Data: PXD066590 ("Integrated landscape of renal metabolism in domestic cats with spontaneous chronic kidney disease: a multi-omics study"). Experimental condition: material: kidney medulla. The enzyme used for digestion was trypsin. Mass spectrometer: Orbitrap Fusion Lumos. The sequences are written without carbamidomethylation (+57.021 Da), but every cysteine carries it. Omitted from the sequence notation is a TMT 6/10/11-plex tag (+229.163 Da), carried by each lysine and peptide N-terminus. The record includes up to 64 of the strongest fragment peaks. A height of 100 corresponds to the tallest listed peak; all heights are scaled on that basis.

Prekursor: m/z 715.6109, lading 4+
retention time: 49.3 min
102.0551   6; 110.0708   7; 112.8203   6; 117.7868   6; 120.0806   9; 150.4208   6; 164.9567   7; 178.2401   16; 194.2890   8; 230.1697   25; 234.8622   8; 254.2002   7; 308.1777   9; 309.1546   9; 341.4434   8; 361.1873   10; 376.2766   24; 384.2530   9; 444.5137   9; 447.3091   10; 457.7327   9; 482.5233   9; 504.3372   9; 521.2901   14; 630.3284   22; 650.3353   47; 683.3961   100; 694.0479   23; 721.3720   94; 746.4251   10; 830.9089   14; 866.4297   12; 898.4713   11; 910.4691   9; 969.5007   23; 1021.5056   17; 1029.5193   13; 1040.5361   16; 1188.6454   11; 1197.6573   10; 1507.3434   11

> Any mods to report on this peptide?
Negative.

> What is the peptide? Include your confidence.
YQEAPPNVANNTGPHAASCFGAK
P(correct): 0.99

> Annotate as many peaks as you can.
b4 721.37, b3 650.34, intact tag 230.17, y1 376.28, y7 969.50, y18++ 1021.51, y8 1040.54, y14++ 830.91, b2 521.29, b7 1029.52, y15++ 866.43, y6 898.47, y2 447.31, F immonium 120.08, internal PPN 309.15, y3 504.34, H immonium 110.07, E immonium 102.06

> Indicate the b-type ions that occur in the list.
b2, b3, b4 and b7.

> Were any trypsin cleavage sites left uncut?
None.

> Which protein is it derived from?
Catenin delta 1 (CTNND1, A0ABI8A0H2), residues 600 to 622.